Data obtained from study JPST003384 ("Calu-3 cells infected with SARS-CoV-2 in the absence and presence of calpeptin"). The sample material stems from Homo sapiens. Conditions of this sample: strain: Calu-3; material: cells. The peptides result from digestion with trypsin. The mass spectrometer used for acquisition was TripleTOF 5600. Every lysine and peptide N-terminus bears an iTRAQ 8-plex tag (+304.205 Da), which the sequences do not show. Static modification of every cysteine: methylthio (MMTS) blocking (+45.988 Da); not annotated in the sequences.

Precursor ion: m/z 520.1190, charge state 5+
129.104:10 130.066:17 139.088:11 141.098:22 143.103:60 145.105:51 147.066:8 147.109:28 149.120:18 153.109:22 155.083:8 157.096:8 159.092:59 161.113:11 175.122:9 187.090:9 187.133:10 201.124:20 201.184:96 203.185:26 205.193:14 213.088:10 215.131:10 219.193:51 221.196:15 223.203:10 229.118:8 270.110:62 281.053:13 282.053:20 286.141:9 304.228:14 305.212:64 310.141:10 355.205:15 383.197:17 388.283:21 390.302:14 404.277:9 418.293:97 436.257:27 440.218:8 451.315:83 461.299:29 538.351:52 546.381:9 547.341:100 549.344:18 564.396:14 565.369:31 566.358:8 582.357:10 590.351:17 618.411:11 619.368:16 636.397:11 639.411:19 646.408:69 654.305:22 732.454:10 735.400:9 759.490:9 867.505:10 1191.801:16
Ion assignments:
internal-PGD 270.110
internal-GDL 286.141
whole tag 305.212
a1 390.302
b1 418.293
y1 451.315
y2 538.351
b2 547.341
a3 618.411
y3 639.411
b3 646.408
b4 759.490
y5 867.505
b5 1191.801
Leading candidate: IEVIKPGDLGVDLTSK
Assignment confidence: 0.99
Runners-up: -
Modifications: only the fixed ones
Monoisotopic mass: 2595.5615 Da
Backbone bonds with an ion: 9 of 15
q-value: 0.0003
Taxon: Homo sapiens